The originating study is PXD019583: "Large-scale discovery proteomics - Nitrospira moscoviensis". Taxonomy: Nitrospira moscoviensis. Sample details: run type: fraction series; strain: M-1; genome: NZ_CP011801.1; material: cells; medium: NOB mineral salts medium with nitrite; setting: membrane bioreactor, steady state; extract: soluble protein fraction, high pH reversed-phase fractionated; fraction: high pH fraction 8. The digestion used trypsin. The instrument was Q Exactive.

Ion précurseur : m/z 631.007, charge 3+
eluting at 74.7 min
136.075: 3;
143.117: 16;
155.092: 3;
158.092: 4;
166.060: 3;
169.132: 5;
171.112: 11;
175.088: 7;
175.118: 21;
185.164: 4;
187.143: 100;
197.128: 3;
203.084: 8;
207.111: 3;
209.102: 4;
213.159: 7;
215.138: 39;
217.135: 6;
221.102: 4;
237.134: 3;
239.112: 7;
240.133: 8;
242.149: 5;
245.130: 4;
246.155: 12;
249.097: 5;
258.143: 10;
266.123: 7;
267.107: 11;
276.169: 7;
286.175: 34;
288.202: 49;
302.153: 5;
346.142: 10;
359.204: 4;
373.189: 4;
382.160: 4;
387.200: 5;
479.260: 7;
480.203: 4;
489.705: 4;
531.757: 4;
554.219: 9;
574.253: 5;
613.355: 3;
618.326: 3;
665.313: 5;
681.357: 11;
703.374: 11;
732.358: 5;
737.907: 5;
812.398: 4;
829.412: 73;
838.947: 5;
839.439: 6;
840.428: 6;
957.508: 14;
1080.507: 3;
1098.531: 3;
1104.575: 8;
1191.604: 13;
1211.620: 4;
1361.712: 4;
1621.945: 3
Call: TLAMLGLSFKPNTNDLR (secure)
Mods: none; Monoisotopic mass: 1890.0033 Da; Bonds covered: 11 of 16; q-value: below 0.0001; Observed mass: 1889.999 Da
Peak assignments: 143.117 = internal LG-CO, 158.092 = y1-NH3, 171.112 = internal LG, 175.088 = internal AM-CO, 175.118 = y1, 187.143 = a2, 197.128 = b2-H2O, 203.084 = internal AM, 215.138 = b2, 217.135 = internal ML-CO, 240.133 = internal GLS-H2O, 245.130 = internal ML, 258.143 = internal GLS, 276.169 = internal FK, 286.175 = b3, 288.202 = y2, 302.153 = internal MLG, 373.189 = internal AMLG, 479.260 = y8 2+, 681.357 = y12 2+, 732.358 = y6, 737.907 = y13 2+, 829.412 = y7, 838.947 = y15 2+, 957.508 = y8, 1104.575 = y9, 1191.604 = y10, 1361.712 = y12